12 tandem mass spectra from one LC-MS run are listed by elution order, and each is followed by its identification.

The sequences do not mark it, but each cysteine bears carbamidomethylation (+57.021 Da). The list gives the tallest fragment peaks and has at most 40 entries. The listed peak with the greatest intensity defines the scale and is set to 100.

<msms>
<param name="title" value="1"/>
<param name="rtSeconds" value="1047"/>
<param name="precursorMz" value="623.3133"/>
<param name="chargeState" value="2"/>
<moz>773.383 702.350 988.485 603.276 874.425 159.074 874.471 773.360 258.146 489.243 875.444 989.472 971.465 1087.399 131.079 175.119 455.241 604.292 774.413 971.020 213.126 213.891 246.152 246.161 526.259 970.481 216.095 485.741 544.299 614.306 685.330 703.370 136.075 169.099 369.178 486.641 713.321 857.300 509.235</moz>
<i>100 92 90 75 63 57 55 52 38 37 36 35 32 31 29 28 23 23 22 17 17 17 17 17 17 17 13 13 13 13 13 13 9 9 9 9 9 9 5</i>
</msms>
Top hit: SAVNTAVNNEAR
Reliability: high, 99%
Assigned peaks: 131.079 -> a(2), 159.074 -> b(2), 175.119 -> y(1), 216.095 -> internal-NT, 246.152 -> y(2), 258.146 -> b(3), 455.241 -> b(5)-18, 485.741 -> y(9)-18^2+, 489.243 -> y(4), 526.259 -> b(6)-18, 544.299 -> y(10)^2+, 603.276 -> y(5), 614.306 -> prec-18^2+, 685.330 -> y(6)-17, 702.350 -> y(6), 773.383 -> y(7), 874.425 -> y(8), 970.481 -> y(9)-18, 971.465 -> y(9)-17, 988.485 -> y(9), 989.472 -> y(9) 13C

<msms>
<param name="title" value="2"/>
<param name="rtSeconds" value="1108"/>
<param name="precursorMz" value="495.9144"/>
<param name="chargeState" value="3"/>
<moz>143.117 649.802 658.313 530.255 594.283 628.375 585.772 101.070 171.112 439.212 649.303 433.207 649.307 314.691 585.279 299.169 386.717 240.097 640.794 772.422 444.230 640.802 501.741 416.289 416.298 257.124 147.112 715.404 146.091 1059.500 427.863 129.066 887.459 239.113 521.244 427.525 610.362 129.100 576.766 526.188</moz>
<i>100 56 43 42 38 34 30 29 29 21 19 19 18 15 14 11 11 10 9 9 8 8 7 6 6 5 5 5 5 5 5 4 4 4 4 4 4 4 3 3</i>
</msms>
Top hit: GLQQGDDGSPDRLK
Reliability: high, 99%
Assigned peaks: 101.070 -> Imm-Q, 129.100 -> y(1)-18, 143.117 -> a(2), 147.112 -> y(1), 171.112 -> b(2), 257.124 -> internal-QQ, 299.169 -> b(3), 314.691 -> y(5)^2+, 386.717 -> y(7)^2+, 416.298 -> y(3), 439.212 -> y(12)^3+, 444.230 -> y(8)^2+, 501.741 -> y(9)^2+, 521.244 -> y(10)-18^2+, 530.255 -> y(10)^2+, 585.279 -> y(11)-18^2+, 585.772 -> y(11)-17^2+, 594.283 -> y(11)^2+, 610.362 -> y(5)-18, 628.375 -> y(5), 649.307 -> y(12)-18^2+, 649.802 -> y(12)-17^2+, 658.313 -> y(12)^2+, 715.404 -> y(6), 772.422 -> y(7), 887.459 -> y(8), 1059.500 -> y(10)

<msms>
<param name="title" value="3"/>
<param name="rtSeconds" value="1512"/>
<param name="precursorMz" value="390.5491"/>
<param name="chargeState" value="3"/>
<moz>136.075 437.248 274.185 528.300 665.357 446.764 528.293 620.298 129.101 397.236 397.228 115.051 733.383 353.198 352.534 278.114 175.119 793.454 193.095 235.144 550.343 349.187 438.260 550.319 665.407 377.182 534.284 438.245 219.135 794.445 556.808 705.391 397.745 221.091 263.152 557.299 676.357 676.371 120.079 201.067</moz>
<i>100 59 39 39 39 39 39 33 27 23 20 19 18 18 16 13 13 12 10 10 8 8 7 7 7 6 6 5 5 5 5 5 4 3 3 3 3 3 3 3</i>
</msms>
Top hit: GGYVKDIYVR
Reliability: high, 99%
Assigned peaks: 115.051 -> b(2), 136.075 -> Imm-Y, 175.119 -> y(1), 193.095 -> internal-GY-28, 221.091 -> internal-GY, 274.185 -> y(2), 278.114 -> b(3), 349.187 -> a(4), 352.534 -> y(8)^3+, 377.182 -> b(4), 397.228 -> y(6)^2+, 437.248 -> y(3), 438.245 -> y(3) 13C, 438.260 -> y(7)-17^2+, 446.764 -> y(7)^2+, 528.300 -> y(8)^2+, 550.343 -> y(4), 556.808 -> y(9)^2+, 620.298 -> b(6), 665.357 -> y(5), 705.391 -> a(7), 733.383 -> b(7), 793.454 -> y(6), 794.445 -> y(6) 13C

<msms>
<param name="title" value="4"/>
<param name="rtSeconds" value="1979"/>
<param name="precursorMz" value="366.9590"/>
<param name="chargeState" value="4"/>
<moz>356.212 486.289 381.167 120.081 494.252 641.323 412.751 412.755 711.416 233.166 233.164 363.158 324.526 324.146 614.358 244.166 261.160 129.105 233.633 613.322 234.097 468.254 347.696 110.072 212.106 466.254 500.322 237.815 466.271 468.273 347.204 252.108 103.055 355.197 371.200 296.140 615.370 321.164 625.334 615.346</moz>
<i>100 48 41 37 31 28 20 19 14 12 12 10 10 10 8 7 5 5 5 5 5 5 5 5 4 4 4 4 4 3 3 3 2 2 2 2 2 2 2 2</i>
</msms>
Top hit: HWGLFLPNKQPK
Reliability: high, 99%
Assigned peaks: 110.072 -> Imm-H, 120.081 -> Imm-F, 129.105 -> y(1)-18, 212.106 -> internal-PN, 233.166 -> internal-LF-28, 244.166 -> y(2), 261.160 -> internal-LF, 321.164 -> b(5)^2+, 324.146 -> b(2), 324.526 -> y(8)^3+, 347.696 -> y(6)-17^2+, 355.197 -> y(3)-17, 356.212 -> y(6)^2+, 363.158 -> b(3)-18, 371.200 -> internal-NKQ, 381.167 -> b(3), 412.755 -> y(7)^2+, 466.254 -> a(4), 468.254 -> internal-PNKQ, 486.289 -> y(8)^2+, 494.252 -> b(4), 500.322 -> y(4), 613.322 -> a(5), 614.358 -> y(5), 615.370 -> y(5) 13C, 641.323 -> b(5), 711.416 -> y(6)

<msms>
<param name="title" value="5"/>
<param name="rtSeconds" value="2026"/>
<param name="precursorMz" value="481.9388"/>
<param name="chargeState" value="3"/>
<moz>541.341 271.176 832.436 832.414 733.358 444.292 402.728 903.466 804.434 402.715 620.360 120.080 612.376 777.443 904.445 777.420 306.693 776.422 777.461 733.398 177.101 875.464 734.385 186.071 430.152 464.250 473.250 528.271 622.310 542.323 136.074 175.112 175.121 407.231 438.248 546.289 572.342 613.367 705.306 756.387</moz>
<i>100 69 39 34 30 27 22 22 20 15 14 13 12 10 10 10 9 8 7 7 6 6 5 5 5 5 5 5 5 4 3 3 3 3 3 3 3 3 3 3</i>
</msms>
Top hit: GFIRDSGVAPGLVR
Reliability: fairly high, 90%
Assigned peaks: 120.080 -> Imm-F, 175.121 -> y(1), 177.101 -> a(2), 271.176 -> y(5)^2+, 306.693 -> y(6)^2+, 444.292 -> y(4), 541.341 -> y(5), 612.376 -> y(6), 620.360 -> y(12)^2+, 733.358 -> b(7), 804.434 -> a(8), 832.436 -> b(8), 875.464 -> a(9), 903.466 -> b(9)

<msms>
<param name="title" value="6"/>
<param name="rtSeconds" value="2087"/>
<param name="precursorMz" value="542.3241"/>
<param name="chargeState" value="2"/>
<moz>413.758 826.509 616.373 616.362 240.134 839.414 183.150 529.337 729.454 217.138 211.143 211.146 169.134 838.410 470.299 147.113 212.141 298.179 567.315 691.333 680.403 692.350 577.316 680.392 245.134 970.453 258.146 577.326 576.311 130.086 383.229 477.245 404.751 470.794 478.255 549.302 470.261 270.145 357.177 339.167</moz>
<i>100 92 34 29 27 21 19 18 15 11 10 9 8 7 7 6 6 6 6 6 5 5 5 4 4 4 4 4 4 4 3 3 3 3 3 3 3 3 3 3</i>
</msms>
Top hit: GSLPLSPTAIK
Reliability: high, 99%
Assigned peaks: 130.086 -> y(1)-17, 147.113 -> y(1), 183.150 -> internal-LP-28, 211.146 -> internal-LP, 240.134 -> b(3)-18, 258.146 -> b(3), 270.145 -> internal-PTA, 298.179 -> internal-SLP, 357.177 -> internal-SPTA, 383.229 -> internal-PTAI, 404.751 -> y(8)-18^2+, 413.758 -> y(8)^2+, 470.299 -> y(9)^2+, 470.794 -> y(9)^2+ 13C, 529.337 -> y(5), 567.315 -> internal-PLSPTA, 616.362 -> y(6), 729.454 -> y(7), 826.509 -> y(8)

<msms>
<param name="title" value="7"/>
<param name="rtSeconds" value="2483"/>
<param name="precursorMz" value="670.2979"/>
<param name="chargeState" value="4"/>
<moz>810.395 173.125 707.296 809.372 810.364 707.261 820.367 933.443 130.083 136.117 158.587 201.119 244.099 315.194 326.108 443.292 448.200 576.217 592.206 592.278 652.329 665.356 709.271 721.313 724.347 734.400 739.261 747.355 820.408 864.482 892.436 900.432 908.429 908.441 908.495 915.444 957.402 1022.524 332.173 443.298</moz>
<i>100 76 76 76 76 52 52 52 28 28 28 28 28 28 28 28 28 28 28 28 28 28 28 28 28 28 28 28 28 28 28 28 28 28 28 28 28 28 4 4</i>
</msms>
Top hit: LHFHDCFVNGCDGSVLLDGSDGEK
Reliability: fairly high, 90%
Assigned peaks: 130.083 -> y(1)-17, 448.200 -> y(4), 592.278 -> y(6), 707.296 -> y(7), 810.364 -> b(6), 820.367 -> y(8), 915.444 -> y(9)-18, 933.443 -> y(9), 957.402 -> b(7)

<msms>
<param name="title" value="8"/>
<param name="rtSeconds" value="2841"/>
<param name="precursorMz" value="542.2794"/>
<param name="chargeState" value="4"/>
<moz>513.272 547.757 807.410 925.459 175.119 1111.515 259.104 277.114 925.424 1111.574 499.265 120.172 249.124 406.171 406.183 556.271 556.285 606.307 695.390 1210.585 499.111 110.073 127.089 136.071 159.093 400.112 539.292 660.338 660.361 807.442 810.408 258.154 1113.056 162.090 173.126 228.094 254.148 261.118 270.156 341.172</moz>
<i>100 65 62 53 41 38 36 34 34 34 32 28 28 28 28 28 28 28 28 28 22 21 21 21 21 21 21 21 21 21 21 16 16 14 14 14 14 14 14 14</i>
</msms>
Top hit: VGDNIVSASLVWDDGVHQVR
Reliability: fairly high, 90%
Assigned peaks: 110.073 -> Imm-H, 159.093 -> Imm-W, 175.119 -> y(1), 270.156 -> y(4)^2+, 499.265 -> b(5), 539.292 -> y(4), 547.757 -> y(9)-17^2+, 556.271 -> y(9)^2+, 695.390 -> y(6), 810.408 -> y(7), 925.459 -> y(8), 1111.515 -> y(9), 1210.585 -> y(10)

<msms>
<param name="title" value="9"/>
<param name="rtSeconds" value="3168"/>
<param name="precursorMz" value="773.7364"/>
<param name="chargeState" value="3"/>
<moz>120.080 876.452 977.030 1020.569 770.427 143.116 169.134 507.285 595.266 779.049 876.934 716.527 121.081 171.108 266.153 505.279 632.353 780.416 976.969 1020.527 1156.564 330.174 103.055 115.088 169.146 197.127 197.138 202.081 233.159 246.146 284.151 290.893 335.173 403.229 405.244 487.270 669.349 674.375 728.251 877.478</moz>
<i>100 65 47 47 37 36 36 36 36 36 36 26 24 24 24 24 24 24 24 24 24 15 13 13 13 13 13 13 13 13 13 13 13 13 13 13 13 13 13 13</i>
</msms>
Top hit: GIPVSNPDGPLDHQLFLLCAR
Reliability: fairly high, 90%
Assigned peaks: 120.080 -> Imm-F, 121.081 -> Imm-F 13C, 143.116 -> a(2), 171.108 -> b(2), 595.266 -> internal-PDGPLD, 632.353 -> y(5), 770.427 -> y(13)^2+, 780.416 -> b(8), 876.452 -> y(15)^2+, 976.969 -> y(17)^2+, 1020.569 -> y(8)

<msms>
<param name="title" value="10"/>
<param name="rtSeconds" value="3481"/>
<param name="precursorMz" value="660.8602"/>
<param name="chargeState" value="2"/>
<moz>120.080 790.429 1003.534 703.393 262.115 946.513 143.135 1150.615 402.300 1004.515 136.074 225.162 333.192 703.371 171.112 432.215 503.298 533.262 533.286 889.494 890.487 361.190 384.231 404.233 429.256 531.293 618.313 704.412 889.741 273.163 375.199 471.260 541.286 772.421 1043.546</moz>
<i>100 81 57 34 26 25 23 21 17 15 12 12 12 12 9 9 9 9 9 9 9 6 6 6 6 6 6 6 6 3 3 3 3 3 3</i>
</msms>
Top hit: GLFGGVSGLMGLGR
Reliability: high, 99%
Assigned peaks: 120.080 -> Imm-F, 171.112 -> b(2), 262.115 -> internal-FGG, 361.190 -> internal-FGGV, 375.199 -> b(4), 384.231 -> y(4)-18, 404.233 -> a(5), 432.215 -> b(5), 503.298 -> a(6), 531.293 -> b(6), 533.286 -> y(5), 618.313 -> b(7), 703.393 -> y(7), 772.421 -> y(8)-18, 790.429 -> y(8), 889.494 -> y(9), 890.487 -> y(9) 13C, 946.513 -> y(10), 1003.534 -> y(11), 1150.615 -> y(12)

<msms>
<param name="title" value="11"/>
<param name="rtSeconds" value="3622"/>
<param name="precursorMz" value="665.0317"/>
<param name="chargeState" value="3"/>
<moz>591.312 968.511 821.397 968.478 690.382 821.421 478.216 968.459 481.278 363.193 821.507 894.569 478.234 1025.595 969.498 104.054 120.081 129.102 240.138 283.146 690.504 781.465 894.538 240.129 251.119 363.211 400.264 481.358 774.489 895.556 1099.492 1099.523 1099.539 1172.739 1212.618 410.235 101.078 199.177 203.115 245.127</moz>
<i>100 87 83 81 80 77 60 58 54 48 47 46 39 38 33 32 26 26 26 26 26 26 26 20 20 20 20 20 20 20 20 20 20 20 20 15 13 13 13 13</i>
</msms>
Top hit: VKLGTPGQLMFMVLDTSR
Reliability: fairly high, 90%
Assigned peaks: 104.054 -> Imm-M, 120.081 -> Imm-F, 245.127 -> y(2)-17, 283.146 -> internal-PGQ, 363.193 -> y(3), 478.234 -> y(4), 591.312 -> y(5), 690.382 -> y(6), 781.465 -> b(8), 821.421 -> y(7), 894.538 -> b(9), 895.556 -> b(9) 13C, 968.478 -> y(8), 969.498 -> y(8) 13C, 1025.595 -> b(10), 1099.523 -> y(9), 1212.618 -> y(10)

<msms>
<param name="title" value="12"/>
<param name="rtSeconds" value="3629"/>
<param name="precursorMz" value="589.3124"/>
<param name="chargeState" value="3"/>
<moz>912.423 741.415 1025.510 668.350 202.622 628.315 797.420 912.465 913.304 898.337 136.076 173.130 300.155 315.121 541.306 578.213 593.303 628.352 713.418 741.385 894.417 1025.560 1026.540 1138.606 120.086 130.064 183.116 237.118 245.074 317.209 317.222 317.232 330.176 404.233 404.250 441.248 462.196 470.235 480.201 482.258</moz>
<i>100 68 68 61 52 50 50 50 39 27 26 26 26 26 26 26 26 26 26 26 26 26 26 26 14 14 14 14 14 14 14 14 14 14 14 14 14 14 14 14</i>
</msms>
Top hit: LSLGEQILDETYSLGK
Reliability: fairly high, 90%
Assigned peaks: 136.076 -> Imm-Y, 173.130 -> a(2), 183.116 -> b(2)-18, 202.622 -> y(4)^2+, 245.074 -> internal-DE, 300.155 -> internal-LGE, 317.222 -> y(3), 404.250 -> y(4), 482.258 -> b(5)-18, 628.315 -> b(6), 668.350 -> y(6), 713.418 -> a(7), 741.415 -> b(7), 797.420 -> y(7), 894.417 -> y(8)-18, 912.423 -> y(8), 1025.510 -> y(9), 1138.606 -> y(10)

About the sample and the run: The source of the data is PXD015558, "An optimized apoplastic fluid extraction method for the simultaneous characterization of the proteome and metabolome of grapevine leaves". The sample was obtained from Vitis vinifera. The study optimises a vacuum-infiltration-centrifugation method to extract apoplastic fluid from grapevine leaves for simultaneous proteome and metabolome profiling. Two cultivars, Trincadeira and Regent, were sampled from clonal plants. Proteins were fractionated by 1D gel and digested in-gel. The peptides come from proteins digested with trypsin. Measured on TripleTOF 6600.